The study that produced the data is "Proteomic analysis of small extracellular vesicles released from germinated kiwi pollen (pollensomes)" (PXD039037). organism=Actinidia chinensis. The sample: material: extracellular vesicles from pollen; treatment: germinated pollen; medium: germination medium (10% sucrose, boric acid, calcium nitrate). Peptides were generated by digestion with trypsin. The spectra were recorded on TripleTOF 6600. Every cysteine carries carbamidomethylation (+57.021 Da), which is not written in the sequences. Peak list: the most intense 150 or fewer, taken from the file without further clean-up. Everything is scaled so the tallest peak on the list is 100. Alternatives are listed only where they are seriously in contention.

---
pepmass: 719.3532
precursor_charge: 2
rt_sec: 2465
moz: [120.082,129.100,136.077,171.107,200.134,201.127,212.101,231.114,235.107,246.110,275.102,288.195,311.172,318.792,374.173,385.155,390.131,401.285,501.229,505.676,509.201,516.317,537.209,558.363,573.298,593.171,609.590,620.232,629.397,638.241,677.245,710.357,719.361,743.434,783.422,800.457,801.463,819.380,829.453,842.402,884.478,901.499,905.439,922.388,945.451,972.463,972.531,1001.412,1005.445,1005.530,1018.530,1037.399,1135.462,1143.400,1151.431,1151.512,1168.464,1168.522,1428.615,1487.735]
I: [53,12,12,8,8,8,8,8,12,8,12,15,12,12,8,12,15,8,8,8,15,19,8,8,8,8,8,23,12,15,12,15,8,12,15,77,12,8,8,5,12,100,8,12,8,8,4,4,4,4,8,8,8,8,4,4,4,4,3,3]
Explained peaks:
401.285,y3 +LIR
516.317,y4 +D
629.397,y5 +L
743.434,y6 +N
800.457,y7 +G
901.499,y8 +T
275.102,b2 +[Gln->pyro-Glu]-QY
390.131,b3 +D
537.209,b4 +F
638.241,b5 +T
922.388,b8 +GNL
1037.399,b9 +D
783.422,y7-NH3
884.478,y8-NH3
573.298,y10-H2O++
620.232,b5-H2O
677.245,b6-H2O
509.201,a4
710.357,precursor-H2O++
120.082,imm F
136.077,imm Y
801.463,y7 M+1
Top hit: [Gln->pyro-Glu]-QYDFTGNLDLIR
Confidence: 99%
Modified residues: cyclisation to pyroglutamate on the N-terminus; Chemical formula: C65H96N16O21; Calculated monoisotopic mass: 1436.6936 Da; Mass error: -1.2 ppm; Protein: Beta-galactosidase (CEY00_Acc12936, A0A2R6QUL1); Protein's organism: Actinidia chinensis; Observed mass: 1436.692 Da